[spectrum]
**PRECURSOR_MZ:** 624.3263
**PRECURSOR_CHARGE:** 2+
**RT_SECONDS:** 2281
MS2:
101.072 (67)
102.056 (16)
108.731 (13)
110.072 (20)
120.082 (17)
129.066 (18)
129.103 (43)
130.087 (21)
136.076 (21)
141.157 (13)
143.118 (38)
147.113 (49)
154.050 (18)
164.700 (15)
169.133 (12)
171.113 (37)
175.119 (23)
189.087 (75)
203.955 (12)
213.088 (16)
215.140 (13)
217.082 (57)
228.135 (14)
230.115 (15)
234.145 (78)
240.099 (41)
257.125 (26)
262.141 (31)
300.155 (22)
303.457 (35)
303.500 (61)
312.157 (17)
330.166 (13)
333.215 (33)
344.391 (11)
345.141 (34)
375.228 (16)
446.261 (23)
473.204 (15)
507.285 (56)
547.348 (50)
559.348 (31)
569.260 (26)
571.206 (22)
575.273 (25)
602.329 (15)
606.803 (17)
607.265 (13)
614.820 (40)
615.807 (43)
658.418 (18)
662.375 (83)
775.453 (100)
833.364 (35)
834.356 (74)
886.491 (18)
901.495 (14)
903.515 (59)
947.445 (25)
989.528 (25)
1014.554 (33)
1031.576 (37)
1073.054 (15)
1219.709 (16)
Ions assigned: y1 +K at 147.11 | y2 +S at 234.15 | y3 +V at 333.22 | y5 +TL at 547.35 | y6 +D at 662.38 | y7 +L at 775.45 | y8 +Q at 903.52 | y9 +Q at 1031.58 | b2 +SE at 217.08 | b3 +Q at 345.14 | b4 +Q at 473.20 | y1-18 at 129.10 | y1-17 at 130.09 | y8-17 at 886.49 | y9-17 at 1014.55 | y9-18^2 at 507.29 | b5-17 at 569.26 | a2 at 189.09 | prec-17^2 at 615.81 | internal-TL at 215.14 | internal-QQ at 257.13 | internal-LDT-18 at 312.16 | internal-LDT at 330.17 | imm Q at 101.07 | imm E at 102.06
Peptide call: SEQQLDTLVSK 99%
Modified residues: none
Formula: C52H90N14O21
Error: -2.0 ppm
Bonds covered: 8 of 10
Species: Drosophila melanogaster
Precursor neutral mass: 1246.638 Da

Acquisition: Sample organism: Drosophila melanogaster. Sample conditions: material: cultured cells; medium: Schneider's Drosophila medium; time: 48 h. Proteins were cut into peptides with trypsin. The measurements used Q Exactive HF as the mass spectrometer and HCD for fragmentation.